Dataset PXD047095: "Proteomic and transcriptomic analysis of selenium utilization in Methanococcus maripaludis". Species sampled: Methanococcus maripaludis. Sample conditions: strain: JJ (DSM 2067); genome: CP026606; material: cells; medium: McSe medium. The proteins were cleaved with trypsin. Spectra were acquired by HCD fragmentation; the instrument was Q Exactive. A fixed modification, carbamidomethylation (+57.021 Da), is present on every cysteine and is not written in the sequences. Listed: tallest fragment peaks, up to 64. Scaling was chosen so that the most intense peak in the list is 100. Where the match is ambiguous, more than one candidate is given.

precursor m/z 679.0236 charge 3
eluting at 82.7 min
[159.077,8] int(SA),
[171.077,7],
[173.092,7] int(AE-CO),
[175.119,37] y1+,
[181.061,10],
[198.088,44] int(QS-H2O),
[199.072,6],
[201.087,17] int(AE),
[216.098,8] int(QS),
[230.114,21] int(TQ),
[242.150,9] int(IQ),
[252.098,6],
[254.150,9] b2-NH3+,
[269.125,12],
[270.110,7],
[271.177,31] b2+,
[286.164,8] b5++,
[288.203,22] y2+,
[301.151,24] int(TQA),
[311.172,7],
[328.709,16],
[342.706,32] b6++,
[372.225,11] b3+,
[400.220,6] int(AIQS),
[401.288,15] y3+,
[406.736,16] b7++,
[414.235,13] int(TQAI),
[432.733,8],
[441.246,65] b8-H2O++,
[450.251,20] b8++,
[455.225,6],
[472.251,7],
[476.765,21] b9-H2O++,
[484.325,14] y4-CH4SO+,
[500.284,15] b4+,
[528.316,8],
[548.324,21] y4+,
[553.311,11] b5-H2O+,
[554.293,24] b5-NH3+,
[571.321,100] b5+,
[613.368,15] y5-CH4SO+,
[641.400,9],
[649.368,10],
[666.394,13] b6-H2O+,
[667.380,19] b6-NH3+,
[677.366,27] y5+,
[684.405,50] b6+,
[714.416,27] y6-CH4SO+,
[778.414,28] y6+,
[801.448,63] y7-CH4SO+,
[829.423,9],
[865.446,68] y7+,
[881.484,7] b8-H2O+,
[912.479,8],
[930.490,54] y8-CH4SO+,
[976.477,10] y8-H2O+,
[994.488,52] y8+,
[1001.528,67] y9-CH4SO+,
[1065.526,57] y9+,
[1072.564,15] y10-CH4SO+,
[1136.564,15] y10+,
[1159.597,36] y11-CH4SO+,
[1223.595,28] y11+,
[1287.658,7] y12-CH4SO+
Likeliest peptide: [Carbamyl]-VKTQAIQSAAESTEM[Oxidation]LLR
Probability correct: 65%
Other contenders: VK[Carbamyl]TQAIQSAAESTEM[Oxidation]LLR, 25%
Same sequence; the site is what is uncertain.
Observed mass: 2034.049 Da